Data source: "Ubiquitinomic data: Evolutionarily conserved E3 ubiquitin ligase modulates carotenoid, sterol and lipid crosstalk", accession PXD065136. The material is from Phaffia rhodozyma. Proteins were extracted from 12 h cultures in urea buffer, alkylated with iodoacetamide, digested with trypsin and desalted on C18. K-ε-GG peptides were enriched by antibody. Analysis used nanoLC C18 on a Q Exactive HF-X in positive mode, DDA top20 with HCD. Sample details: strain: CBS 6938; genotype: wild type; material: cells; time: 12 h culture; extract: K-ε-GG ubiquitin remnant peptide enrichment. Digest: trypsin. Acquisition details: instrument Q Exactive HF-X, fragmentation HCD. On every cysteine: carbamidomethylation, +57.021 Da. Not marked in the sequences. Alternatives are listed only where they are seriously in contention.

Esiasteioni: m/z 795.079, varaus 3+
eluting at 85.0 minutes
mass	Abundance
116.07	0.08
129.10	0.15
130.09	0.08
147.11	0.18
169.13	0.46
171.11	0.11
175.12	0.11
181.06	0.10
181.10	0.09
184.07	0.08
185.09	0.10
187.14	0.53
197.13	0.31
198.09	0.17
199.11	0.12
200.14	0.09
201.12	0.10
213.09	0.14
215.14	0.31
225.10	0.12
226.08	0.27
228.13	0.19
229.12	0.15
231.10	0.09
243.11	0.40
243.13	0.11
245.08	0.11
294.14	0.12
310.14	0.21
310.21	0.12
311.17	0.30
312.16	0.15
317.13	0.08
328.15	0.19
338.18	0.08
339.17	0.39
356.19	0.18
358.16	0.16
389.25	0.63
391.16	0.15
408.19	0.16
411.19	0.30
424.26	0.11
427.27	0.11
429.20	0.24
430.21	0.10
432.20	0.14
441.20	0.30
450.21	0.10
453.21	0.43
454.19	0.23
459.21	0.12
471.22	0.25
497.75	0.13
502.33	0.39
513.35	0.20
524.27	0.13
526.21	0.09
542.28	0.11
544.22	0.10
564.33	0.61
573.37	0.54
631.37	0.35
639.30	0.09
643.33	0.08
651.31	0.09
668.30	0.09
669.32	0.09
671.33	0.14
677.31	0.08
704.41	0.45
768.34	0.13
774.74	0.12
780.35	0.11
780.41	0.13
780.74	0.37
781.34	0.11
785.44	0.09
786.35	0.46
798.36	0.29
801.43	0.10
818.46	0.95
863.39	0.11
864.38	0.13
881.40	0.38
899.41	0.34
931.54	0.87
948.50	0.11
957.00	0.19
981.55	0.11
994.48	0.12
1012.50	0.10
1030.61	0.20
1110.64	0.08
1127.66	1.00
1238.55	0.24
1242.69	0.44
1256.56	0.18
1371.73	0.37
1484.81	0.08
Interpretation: QNLDPTETIEDPVLNMALK(gg)K
Estimated confidence: 99%
Could also be: none in contention
Mods: a diglycine remnant of ubiquitin on K19
Molecular formula: C102H171N27O36S
Bond coverage: 17 of 19
Protein match: Multidrug resistance-associated abc transporter (A0A0F7SL25)
Residues the ladder does not order: Q1-N2, P5-T6
Annotation: 1127.66 is y9, 818.46 is y6, 931.54 is y7, 389.25 is y2, 564.33 is y9++, 573.37 is y4, 187.14 is int TI-CO, 169.13 is int PV-CO, 704.41 is y5, 1242.69 is y10, 453.21 is b4-H2O, 243.11 is b2, 339.17 is b3-NH3, 502.33 is y3, 881.40 is b8-H2O, 1371.73 is y11, 899.41 is b8, 215.14 is int TI, 197.13 is int PV, 798.36 is b7, 226.08 is b2-NH3, 471.22 is b4, 429.20 is int PTET, 1238.55 is b11-H2O, 454.19 is b4-NH3, 310.14 is int PTE-H2O, 1030.61 is y8, 328.15 is int PTE, 957.00 is y16++, 228.13 is int NL, 1256.56 is b11, 356.19 is b3, 147.11 is y1, 358.16 is int IED, 312.16 is int DPV, 229.12 is int LD, 129.10 is y1-H2O, 213.09 is int DP, 671.33 is int PTETIE, 225.10 is b2-H2O, 459.21 is int TIED, 994.48 is b9-H2O, 199.11 is int PT, 310.21 is int PVL, 427.27 is int ALK(gg), 542.28 is int PTETI, 245.08 is int ED, 424.26 is int PVLN, 948.50 is y16-NH3++, 780.35 is b7-H2O, 171.11 is int PT-CO, 781.34 is b7-NH3, 243.13 is int IE, 801.43 is y6-NH3, 1012.50 is b9, 201.12 is int LD-CO, 185.09 is int DP-CO, 430.21 is int LNMA, 669.32 is b6, 181.10 is int PT-H2O, 651.31 is b6-H2O, 200.14 is int NL-CO, 231.10 is int TE, 130.09 is y1-NH3, 317.13 is int NMA, 1110.64 is y9-NH3, 1484.81 is y12, 338.18 is b3-H2O